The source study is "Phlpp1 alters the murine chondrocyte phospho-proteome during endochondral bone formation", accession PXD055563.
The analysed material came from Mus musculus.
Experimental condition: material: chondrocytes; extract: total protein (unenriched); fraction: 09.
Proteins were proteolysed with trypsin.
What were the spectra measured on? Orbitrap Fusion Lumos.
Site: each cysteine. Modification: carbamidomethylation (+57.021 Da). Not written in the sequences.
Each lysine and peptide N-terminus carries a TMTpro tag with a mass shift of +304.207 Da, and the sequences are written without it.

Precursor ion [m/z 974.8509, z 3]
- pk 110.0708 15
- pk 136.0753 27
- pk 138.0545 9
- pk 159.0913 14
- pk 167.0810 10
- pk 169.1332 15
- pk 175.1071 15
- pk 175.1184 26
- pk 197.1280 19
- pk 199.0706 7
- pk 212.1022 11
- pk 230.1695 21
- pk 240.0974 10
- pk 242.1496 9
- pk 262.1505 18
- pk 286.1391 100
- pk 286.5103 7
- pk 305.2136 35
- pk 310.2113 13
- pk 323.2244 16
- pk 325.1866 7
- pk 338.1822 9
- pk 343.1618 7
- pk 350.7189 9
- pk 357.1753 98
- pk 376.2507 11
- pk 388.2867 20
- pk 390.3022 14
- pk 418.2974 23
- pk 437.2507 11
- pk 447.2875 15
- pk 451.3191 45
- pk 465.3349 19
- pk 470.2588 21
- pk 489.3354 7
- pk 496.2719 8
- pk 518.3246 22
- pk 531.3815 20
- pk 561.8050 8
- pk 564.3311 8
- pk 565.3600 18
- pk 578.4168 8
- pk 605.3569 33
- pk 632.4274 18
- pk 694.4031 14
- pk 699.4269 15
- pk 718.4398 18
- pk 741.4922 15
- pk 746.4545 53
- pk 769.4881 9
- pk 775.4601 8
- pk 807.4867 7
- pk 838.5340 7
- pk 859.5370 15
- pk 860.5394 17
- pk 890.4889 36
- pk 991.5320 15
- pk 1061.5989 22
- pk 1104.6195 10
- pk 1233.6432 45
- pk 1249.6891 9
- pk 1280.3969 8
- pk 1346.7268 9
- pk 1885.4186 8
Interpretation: AAASLGDTLSEQQLGDSDIPVIVYR
Certainty: 99%
Mass error: +0.1 ppm
Matched intensity: 45%
Cleavages seen: 17 of 24
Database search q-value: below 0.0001
From protein: Arf-GAP with Rho-GAP domain, ANK repeat and PH domain-containing protein 1 (Arap1, Q4LDD4)
Neutral mass: 2921.531 Da
Order not fixed by the main ion series: S10-Q13, G15-D16, S17-D18, P20-I22
Peak annotations: {"imm. Y": 136.0753, "y1": 175.1184, "internal LGD": 286.1391, "tag ion": 305.2136, "internal IPV": 310.2113, "y2": 338.1822, "b1": 376.2507, "y3": 437.2507, "b2": 447.2875, "b3": 518.3246, "b4": 605.3569, "b5": 718.4398, "y6": 746.4545, "b6": 775.4601, "y7": 859.5370, "b7": 890.4889, "b8": 991.5320, "y9": 1061.5989, "b9": 1104.6195, "y11": 1233.6432, "y12": 1346.7268}